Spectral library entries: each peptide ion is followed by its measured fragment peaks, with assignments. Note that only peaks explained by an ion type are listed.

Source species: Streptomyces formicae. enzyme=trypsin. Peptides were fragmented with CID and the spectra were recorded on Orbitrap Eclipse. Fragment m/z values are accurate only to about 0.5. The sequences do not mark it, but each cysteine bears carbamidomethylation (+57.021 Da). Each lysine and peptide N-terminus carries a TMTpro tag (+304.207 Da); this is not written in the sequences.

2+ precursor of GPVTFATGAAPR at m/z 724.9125
362.23;41 [b1],
558.34;30 [b3],
572.44;15 [y6],
659.43;33 [b4],
715.91;96 [precursor-H2O²⁺],
790.44;24 [y8],
877.55;17 [b6],
891.47;43 [y9],
1087.62;100 [y11],
1106.57;26 [b9],
1177.69;57 [b10]
ID confidence: confident, 99%